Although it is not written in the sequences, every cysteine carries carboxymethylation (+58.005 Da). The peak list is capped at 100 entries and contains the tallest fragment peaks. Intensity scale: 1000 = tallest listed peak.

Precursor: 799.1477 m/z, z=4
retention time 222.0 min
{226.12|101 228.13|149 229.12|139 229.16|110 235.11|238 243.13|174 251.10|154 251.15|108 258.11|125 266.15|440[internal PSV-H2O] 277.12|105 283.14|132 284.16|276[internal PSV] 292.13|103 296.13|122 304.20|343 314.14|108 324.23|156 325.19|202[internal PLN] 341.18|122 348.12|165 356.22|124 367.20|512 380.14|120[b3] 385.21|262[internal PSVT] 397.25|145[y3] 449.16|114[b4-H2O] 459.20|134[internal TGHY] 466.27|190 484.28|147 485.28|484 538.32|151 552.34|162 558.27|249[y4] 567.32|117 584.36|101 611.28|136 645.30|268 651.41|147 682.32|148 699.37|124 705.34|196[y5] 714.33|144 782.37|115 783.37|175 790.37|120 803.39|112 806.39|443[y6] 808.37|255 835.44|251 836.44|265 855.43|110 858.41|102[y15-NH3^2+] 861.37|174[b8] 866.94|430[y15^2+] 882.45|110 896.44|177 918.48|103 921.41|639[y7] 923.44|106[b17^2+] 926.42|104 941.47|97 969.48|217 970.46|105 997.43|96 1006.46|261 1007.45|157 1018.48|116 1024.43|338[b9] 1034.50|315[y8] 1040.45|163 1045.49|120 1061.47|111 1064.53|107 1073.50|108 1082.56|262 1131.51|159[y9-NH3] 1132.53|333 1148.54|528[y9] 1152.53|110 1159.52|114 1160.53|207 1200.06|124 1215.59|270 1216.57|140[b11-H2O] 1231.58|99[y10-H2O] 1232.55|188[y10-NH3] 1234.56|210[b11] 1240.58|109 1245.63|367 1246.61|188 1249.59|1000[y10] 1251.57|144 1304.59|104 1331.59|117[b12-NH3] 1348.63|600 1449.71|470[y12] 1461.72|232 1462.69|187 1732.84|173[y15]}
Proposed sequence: SEYSVTGHYPLNLPSVTVTNLDTFCHLK
Conf.: 99%
Molecular formula: C143H217N35O46S | Monoisotopic mass: 3192.5438 Da | Precursor error: +5.6 ppm | Matched intensity: 38% | Organism: Callithrix jacchus | Precursor neutral mass: 3192.562 Da | Termini: one end was not made by the enzyme

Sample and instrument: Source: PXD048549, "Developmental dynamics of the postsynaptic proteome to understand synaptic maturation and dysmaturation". Species listed for the study: Callithrix jacchus and Mus musculus. The sample: health: normal; time: adult; extract: postsynaptic density fraction. Proteins were digested with trypsin. Tandem mass spectra were obtained on Q Exactive HF-X by means of HCD fragmentation.